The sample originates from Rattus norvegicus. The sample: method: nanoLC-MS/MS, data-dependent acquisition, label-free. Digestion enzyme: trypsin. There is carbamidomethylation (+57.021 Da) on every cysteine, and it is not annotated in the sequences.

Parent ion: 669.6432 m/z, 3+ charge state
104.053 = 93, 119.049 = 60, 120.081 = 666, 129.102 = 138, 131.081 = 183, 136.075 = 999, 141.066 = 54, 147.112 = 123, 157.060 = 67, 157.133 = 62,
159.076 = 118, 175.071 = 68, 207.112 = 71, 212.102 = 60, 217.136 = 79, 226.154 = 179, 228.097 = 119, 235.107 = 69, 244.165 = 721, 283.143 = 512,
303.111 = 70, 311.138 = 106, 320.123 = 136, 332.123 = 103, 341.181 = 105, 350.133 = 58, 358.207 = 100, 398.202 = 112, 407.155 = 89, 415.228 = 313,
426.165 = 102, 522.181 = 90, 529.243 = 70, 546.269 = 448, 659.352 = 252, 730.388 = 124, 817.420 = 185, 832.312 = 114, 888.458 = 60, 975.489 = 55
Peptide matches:
1) YFDSFGDLSSASAIMGNPK	99%
Mods: none
Formula: C89H131N21O30S
Share of listed intensity explained: 94%
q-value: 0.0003
Neutral mass: 2005.908 Da
Fragment ions:
104.053 = 93 [imm M], 119.049 = 60 [none], 120.081 = 666 [imm F], 129.102 = 138 [y1-H2O], 131.081 = 183 [SA-CO internal], 136.075 = 999 [imm Y], 141.066 = 54 [SA-H2O internal], 147.112 = 123 [y1], 157.060 = 67 [SS-H2O internal], 157.133 = 62 [none],
159.076 = 118 [SA internal], 175.071 = 68 [SS internal], 207.112 = 71 [SF-CO internal], 212.102 = 60 [NP internal], 217.136 = 79 [none], 226.154 = 179 [y2-H2O], 228.097 = 119 [none], 235.107 = 69 [SF internal], 244.165 = 721 [y2], 283.143 = 512 [a2],
303.111 = 70 [MGN internal], 311.138 = 106 [b2], 320.123 = 136 [FGD internal], 332.123 = 103 [FDS-H2O internal], 341.181 = 105 [y3-NH3], 350.133 = 58 [FDS internal], 358.207 = 100 [y3], 398.202 = 112 [y4-NH3], 407.155 = 89 [DSFG internal], 415.228 = 313 [y4],
426.165 = 102 [b3], 522.181 = 90 [none], 529.243 = 70 [y5-NH3], 546.269 = 448 [y5], 659.352 = 252 [y6], 730.388 = 124 [y7], 817.420 = 185 [y8], 832.312 = 114 [b7], 888.458 = 60 [y9], 975.489 = 55 [y10]